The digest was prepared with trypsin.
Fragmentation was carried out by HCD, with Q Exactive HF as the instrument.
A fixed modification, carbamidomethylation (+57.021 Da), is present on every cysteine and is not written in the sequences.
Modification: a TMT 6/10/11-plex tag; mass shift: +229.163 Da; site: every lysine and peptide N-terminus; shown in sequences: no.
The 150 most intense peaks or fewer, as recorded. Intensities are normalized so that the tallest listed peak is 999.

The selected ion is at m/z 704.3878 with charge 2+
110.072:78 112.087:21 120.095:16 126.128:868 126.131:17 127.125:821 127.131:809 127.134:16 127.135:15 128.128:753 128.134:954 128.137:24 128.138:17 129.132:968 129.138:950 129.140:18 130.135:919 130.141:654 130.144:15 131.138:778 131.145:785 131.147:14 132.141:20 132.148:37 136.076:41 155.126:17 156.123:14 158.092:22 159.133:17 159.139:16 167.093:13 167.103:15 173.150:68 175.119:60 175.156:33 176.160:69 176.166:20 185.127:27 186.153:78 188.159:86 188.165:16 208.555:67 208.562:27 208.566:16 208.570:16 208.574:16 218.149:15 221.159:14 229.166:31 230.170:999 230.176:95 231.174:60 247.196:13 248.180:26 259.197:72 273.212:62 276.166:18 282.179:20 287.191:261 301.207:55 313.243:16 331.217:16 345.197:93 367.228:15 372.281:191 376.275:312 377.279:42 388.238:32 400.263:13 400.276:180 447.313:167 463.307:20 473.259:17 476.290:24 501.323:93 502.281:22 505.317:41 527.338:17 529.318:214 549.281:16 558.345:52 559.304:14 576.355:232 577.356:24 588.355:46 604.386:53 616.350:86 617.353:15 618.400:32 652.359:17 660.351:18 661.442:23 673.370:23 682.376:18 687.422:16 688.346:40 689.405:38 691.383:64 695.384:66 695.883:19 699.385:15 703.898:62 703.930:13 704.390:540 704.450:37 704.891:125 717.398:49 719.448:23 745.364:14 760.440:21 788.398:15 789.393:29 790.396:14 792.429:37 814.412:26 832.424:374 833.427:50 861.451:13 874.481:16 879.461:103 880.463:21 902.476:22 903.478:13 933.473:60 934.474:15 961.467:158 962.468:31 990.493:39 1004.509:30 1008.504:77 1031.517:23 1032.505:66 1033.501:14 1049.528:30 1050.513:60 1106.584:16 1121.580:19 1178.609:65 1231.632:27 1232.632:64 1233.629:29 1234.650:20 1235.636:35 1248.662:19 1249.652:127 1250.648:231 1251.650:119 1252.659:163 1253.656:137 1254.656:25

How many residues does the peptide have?
Number of residues: 9.

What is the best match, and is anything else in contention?
#1 GIESTDEAK, 99%

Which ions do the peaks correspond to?
376.275: y1 | 447.313: y2 | 576.355: y3 | 691.383: y4 | 792.429: y5 | 879.461: y6 | 1008.504: y7 | 1121.580: y8 | 287.191: b1 | 400.276: b2 | 529.318: b3 | 616.350: b4 | 717.398: b5 | 832.424: b6 | 961.467: b7 | 1032.505: b8 | 558.345: y3-H2O | 673.370: y4-H2O | 861.451: y6-H2O | 990.493: y7-H2O | 699.385: b5-H2O | 814.412: b6-H2O | 259.197: a1 | 372.281: a2 | 501.323: a3 | 588.355: a4 | 689.405: a5 | 933.473: a7 | 1004.509: a8 | 695.384: precursor-H2O^2+ | 704.390: precursor^2+ | 230.170: cleaved tag | 126.128: tag reporter | 126.131: tag reporter | 127.125: tag reporter | 127.131: tag reporter | 127.134: tag reporter | 127.135: tag reporter | 128.128: tag reporter | 128.134: tag reporter | 128.137: tag reporter | 128.138: tag reporter | 129.132: tag reporter | 129.138: tag reporter | 129.140: tag reporter | 130.135: tag reporter | 130.141: tag reporter | 130.144: tag reporter | 131.138: tag reporter | 131.145: tag reporter | 131.147: tag reporter | 132.141: tag reporter isotope | 132.148: tag reporter isotope | 231.174: cleaved tag isotope | 377.279: y1 isotope | 577.356: y3 isotope | 617.353: b4 isotope | 695.883: precursor-H2O^2+ isotope | 704.891: precursor^2+ isotope | 833.427: b6 isotope | 880.463: y6 isotope | 934.474: a7 isotope | 962.468: b7 isotope | 1033.501: b8 isotope
Looks chimeric with: ASNGETLEK, 2+, precursor 703.90. Ions: 388.238: b2 | 502.281: b3 | 505.317: y2 | 559.304: b4 | 618.400: y3 | 688.346: b5 | 719.448: y4 | 789.393: b6 | 902.476: b7 | 1031.517: b8 | 1106.584: y8